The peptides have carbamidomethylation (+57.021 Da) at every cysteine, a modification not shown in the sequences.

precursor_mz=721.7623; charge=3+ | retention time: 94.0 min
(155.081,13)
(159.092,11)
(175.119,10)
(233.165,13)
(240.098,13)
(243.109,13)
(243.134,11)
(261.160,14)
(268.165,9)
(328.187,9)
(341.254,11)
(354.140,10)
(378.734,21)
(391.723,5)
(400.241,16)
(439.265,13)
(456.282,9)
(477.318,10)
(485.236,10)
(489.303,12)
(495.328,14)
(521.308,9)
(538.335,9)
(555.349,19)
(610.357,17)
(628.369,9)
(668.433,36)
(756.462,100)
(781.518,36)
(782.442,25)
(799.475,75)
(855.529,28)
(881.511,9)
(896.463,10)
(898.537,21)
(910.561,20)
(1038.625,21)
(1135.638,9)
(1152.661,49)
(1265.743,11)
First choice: KIVDVLLEQNIVPGIK[Carbamyl]VDK
How sure: 80%
Other contenders: KIVDVLLEQNIVPGIKVDK[Carbamyl] [5%]
The fragments leave the site open.
From protein: Fructose-bisphosphate aldolase (KK1_021898, A0A151TMM9) | Protein positions: 130-148 | Taxon: Cajanus cajan | Precursor neutral mass: 2162.265 Da
Fragment matches (first sequence):
(155.081,13) <int. PG>
(159.092,11) <?>
(175.119,10) <?>
(233.165,13) <?>
(240.098,13) <?>
(243.109,13) <int. QN>
(243.134,11) <int. LE>
(261.160,14) <?>
(268.165,9) <int. PGI>
(328.187,9) <int. IVD>
(341.254,11) <b3>
(354.140,10) <?>
(378.734,21) <?>
(391.723,5) <y7-NH3++>
(400.241,16) <y7++>
(439.265,13) <int. PGIK[Carbamyl]>
(456.282,9) <b4>
(477.318,10) <?>
(485.236,10) <int. LEQN>
(489.303,12) <?>
(495.328,14) <?>
(521.308,9) <?>
(538.335,9) <int. PGIK[Carbamyl]V>
(555.349,19) <b5>
(610.357,17) <?>
(628.369,9) <y5-NH3>
(668.433,36) <b6>
(756.462,100) <?>
(781.518,36) <b7>
(782.442,25) <y7-NH3>
(799.475,75) <y7>
(855.529,28) <?>
(881.511,9) <y8-NH3>
(896.463,10) <?>
(898.537,21) <y8>
(910.561,20) <b8>
(1038.625,21) <b9>
(1135.638,9) <b10-NH3>
(1152.661,49) <b10>
(1265.743,11) <b11>

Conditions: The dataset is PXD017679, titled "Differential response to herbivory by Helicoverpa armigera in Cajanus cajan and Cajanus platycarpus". In terms of species, the sample is from Cajanus cajan. Experimental condition: material: leaf. Digested with trypsin. The mass spectrometer was Q Exactive HF.